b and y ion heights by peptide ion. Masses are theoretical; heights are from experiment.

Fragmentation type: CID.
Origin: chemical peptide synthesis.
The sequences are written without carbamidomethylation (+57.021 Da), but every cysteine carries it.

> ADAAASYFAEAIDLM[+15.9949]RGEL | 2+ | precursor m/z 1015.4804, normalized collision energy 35
474.2671	9	y4
517.2710	3	y9++
621.3025	11	y5
650.2780	1	b7
734.3865	18	y6
797.3464	8	b8
815.8927	2	y14++
849.4135	68	y7
851.4113	15	y15++
856.9011	24	b16++
868.3835	6	b9
885.4118	11	b17++
886.9298	9	y16++
922.4484	8	y17++
949.9331	100	b18++
962.4976	29	y8
979.9619	43	y18++
997.4261	38	b10
1033.5347	17	y9
1068.4633	15	b11
1162.5773	22	y10
1181.5474	34	b12
1233.6144	16	y11
1296.5742	13	b13
1380.6827	18	y12
1409.6583	4	b14
1543.7461	8	y13
1630.7781	4	y14
1701.8153	3	y15
1712.7948	2	b16
1772.8524	2	y16

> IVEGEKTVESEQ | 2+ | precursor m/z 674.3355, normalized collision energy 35
213.1598	4	b2
276.1190	4	y2
342.2024	8	b3
363.1510	20	y3
399.2238	6	b4
410.7060	5	y7++
428.7424	6	b8++
475.2273	3	y8++
492.1936	18	y4
493.2637	6	b9++
503.7380	9	y9++
528.2664	25	b5
536.7797	3	b10++
568.2593	46	y10++
591.2620	14	y5
601.3010	62	b11++
617.7935	13	y11++
656.3614	80	b6
692.3098	16	y6
757.4091	15	b7
820.4047	11	y7
856.4775	33	b8
949.4473	4	y8
985.5201	54	b9
1006.4688	15	y9
1072.5521	16	b10
1135.5114	30	y10
1201.5947	100	b11

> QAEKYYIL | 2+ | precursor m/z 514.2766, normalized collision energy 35
200.1030	4	b2
245.1860	27	y2
329.1456	4	b3
392.1872	8	b6++
408.2493	6	y3
448.7292	100	b7++
450.2473	3	y7++
457.2405	13	b4
571.3126	10	y4
620.3038	1	b5
699.4076	8	y5
783.3672	27	b6
828.4502	15	y6
896.4512	51	b7
899.4873	3	y7

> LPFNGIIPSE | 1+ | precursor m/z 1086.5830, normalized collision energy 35
332.1452	1	y3
358.2125	1	b3
445.2293	5	y4
472.2554	7	b4
529.2769	16	b5
642.3610	32	b6
729.3777	1	y7
755.4450	100	b7
852.4978	1	b8
876.4462	5	y8
939.5298	6	b9
973.4989	2	y9

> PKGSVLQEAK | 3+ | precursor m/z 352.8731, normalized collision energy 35
147.1128	8	y1
218.1499	31	y2
226.1550	15	b2
235.1421	12	b5++
238.1292	10	y4++
283.1765	15	b3
291.6841	33	b6++
294.6712	40	y5++
344.2054	10	y6++
347.1925	79	y3
416.2322	23	y8++
420.2347	23	b8++
455.7533	6	b9++
469.2769	21	b5
475.2511	100	y4
480.2797	25	y9++
582.3610	8	b6
588.3351	17	y5

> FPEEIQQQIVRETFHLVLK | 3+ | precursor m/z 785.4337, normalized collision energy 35
245.1284	5	b2
260.1969	7	y2
359.2653	5	y3
374.1711	10	b3
429.2658	2	y7++
472.3493	5	y4
503.2137	12	b4
571.8376	17	y9++
609.4083	7	y5
616.2977	15	b5
621.3719	24	y10++
677.9139	15	y11++
684.8671	7	b11++
741.9432	32	y12++
744.3563	10	b6
749.3884	12	b12++
756.4767	12	y6
805.9725	12	y13++
857.5244	5	y7
870.0018	71	y14++
872.4149	7	b7
873.4465	5	b14++
926.5438	68	y15++
941.9760	17	b15++
986.5670	5	y8
991.0651	59	y16++
998.5180	22	b16++
1000.4734	10	b8
1048.0522	29	b17++
1055.5864	100	y17++
1104.1128	7	y18++
1104.5942	49	b18++
1113.5575	10	b9
1142.6681	5	y9
1212.6259	2	b10
1241.7365	5	y10

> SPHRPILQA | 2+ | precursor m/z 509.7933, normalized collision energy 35
218.1135	2	y2
401.2401	1	b7++
417.7509	100	y7++
465.2694	22	b8++
466.2773	11	y8++
478.2521	6	b4
541.3344	4	y5
688.3889	2	b6
697.4355	2	y6
801.4730	4	b7
834.4944	2	y7

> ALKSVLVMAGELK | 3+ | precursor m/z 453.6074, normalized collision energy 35
130.6021	2	y2++
147.1128	2	y1
157.1153	4	b3++
185.1284	5	b2
259.1526	11	y5++
260.1969	6	y2
306.7076	14	b6++
313.2234	8	b3
324.6729	100	y6++
356.2418	83	b7++
374.2071	39	y7++
389.2395	7	y3
400.2554	6	b4
421.7621	58	b8++
430.7491	8	y8++
446.2609	96	y4
485.7914	8	b10++
499.3239	8	b5
517.2980	87	y5
523.7994	1	y10++
550.3126	8	b11++
587.8469	19	y11++
606.8547	7	b12++
612.4079	52	b6
644.3889	3	y12++
648.3385	87	y6
711.4763	66	b7
747.4069	11	y7
842.5168	8	b8

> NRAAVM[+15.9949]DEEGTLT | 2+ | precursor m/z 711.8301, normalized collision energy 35
233.1496	3	y2
271.1513	2	b2
391.2187	1	y4
413.2256	4	b4
452.2031	1	b8++
512.2939	9	b5
516.7244	2	b9++
520.2613	3	y5
545.2351	2	b10++
595.7590	33	b11++
649.3039	6	y6
652.3010	100	b12++
654.8087	2	y12++
659.3293	6	b6
764.3309	3	y7
774.3563	4	b7
903.3989	7	b8
911.3663	4	y8
1010.4347	2	y9
1032.4415	10	b9
1089.4629	4	b10
1152.5089	3	y11
1190.5106	18	b11

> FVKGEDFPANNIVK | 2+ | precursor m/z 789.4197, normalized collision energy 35
246.1812	2	y2
375.2391	2	b3
412.2029	2	b7++
432.2605	3	b4
473.3082	3	y4
561.3031	7	b5
587.3511	3	y5
610.2908	3	b11++
658.3882	8	y6
666.8328	100	b12++
676.3301	29	b6
716.3670	8	b13++
755.4410	46	y7
823.3985	18	b7
902.5094	48	y8
991.4883	2	b9
1017.5364	21	y9
1105.5312	2	b10
1146.5790	8	y10
1203.6005	53	y11
1219.5742	2	b11
1331.6954	6	y12
1332.6583	9	b12
1431.7267	6	b13

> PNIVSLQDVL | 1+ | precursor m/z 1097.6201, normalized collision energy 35
325.1870	7	b3
424.2554	17	b4
511.2875	7	b5
587.3399	1	y5
624.3715	20	b6
674.3719	4	y6
752.4301	37	b7
773.4404	2	y7
867.4570	63	b8
886.5244	3	y8
966.5255	100	b9

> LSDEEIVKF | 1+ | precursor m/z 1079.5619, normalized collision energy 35
316.1503	1	b3
393.2496	11	y3
445.1929	15	b4
506.3337	9	y4
574.2355	75	b5
635.3763	13	y5
687.3196	92	b6
764.4189	49	y6
786.3880	100	b7
879.4458	8	y7
914.4829	13	b8
966.4778	1	y8